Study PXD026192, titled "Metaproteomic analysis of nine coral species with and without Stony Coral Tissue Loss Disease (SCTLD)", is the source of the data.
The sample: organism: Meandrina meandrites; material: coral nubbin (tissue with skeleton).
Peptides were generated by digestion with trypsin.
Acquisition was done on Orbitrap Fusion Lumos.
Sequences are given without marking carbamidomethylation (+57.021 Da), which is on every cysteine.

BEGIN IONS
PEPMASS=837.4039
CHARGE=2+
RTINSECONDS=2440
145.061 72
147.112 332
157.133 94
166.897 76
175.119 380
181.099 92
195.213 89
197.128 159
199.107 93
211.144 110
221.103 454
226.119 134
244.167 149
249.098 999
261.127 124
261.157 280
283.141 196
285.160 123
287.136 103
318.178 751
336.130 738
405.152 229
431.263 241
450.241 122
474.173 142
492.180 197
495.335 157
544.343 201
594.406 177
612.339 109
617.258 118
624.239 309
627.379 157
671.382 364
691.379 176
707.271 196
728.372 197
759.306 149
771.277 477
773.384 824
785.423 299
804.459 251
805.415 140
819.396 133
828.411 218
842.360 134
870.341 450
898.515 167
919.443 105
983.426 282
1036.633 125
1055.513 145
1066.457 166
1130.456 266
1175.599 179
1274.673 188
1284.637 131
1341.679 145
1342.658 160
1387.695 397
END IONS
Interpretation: (pyro)-QHSSSNM(ox)VIM(ox)LIGNK
How sure: confident
PTMs: cyclisation to pyroglutamate on the N-terminus, oxidation on M7 and oxidation on M10
Formula: C69H116N20O24S2
Mass error: +1.2 ppm
Matched intensity: 60%
Bond coverage: 11 of 14
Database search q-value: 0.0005
Observed mass: 1672.793 Da
What each peak is: 147.112 is y1; 221.103 is a2; 249.098 is b2; 261.127 is IM(ox) internal; 261.157 is y2; 318.178 is y3; 336.130 is b3; 405.152 is b4-H2O; 431.263 is y4; 492.180 is b5-H2O; 544.343 is y5; 624.239 is b6; 627.379 is y6-CH4SO; 691.379 is y6; 707.271 is b7-CH4SO; 771.277 is b7; 773.384 is y14-NH3++; 804.459 is y7; 828.411 is parent-H2O++; 870.341 is b8; 983.426 is b9; 1066.457 is b10-CH4SO; 1130.456 is b10; 1274.673 is y12-CH4SO